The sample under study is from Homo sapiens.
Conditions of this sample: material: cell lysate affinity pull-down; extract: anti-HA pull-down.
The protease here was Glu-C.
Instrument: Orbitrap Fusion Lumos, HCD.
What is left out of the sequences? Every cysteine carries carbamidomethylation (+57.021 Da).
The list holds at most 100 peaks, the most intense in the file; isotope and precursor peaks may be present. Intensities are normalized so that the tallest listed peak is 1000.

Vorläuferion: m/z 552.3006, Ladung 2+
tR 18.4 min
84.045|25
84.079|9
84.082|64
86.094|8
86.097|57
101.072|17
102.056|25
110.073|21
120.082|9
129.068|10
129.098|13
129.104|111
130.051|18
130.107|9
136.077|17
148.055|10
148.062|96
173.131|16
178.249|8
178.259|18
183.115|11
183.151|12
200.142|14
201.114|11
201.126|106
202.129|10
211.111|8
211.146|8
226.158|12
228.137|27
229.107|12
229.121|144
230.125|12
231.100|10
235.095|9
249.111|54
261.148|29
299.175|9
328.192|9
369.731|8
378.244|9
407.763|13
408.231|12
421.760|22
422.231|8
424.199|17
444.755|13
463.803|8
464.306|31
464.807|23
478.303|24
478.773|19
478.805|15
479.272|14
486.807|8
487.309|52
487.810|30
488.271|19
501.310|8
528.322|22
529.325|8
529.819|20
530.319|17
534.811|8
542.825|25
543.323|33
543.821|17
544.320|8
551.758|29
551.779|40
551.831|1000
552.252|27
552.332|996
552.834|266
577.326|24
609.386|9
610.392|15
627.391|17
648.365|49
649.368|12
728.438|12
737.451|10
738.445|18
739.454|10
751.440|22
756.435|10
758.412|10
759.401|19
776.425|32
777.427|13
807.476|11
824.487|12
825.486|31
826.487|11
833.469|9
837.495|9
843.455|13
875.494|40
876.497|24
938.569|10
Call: VEVQAKTVTE, probability 0.99
Intensity explained: 20% | Bond coverage: 7 of 9 | Source protein: pre-rRNA 2'-O-ribose RNA methyltransferase FTSJ3 (FTSJ3, Q8IY81) | Location: 220-229 | Organism: Homo sapiens | Stretches of unproven order: V1-E2, K6-T7
Identified fragments:
m/z 84.045: imm. E-H2O
m/z 84.082: imm. K-NH3
m/z 101.072: imm. Q
m/z 102.056: imm. E
m/z 130.051: y1-H2O
m/z 148.062: y1
m/z 201.126: a2
m/z 202.129: a2 M+1
m/z 211.111: b2-H2O
m/z 229.121: b2
m/z 230.125: b2 M+1
m/z 231.100: y2-H2O
m/z 249.111: y2
m/z 299.175: int. VQA
m/z 328.192: b3
m/z 577.326: y5
m/z 648.365: y6
m/z 649.368: y6 M+1
m/z 728.438: a7
m/z 756.435: b7
m/z 758.412: y7-H2O
m/z 759.401: y7-NH3
m/z 776.425: y7
m/z 777.427: y7 M+1
m/z 837.495: b8-H2O
m/z 875.494: y8
m/z 876.497: y8 M+1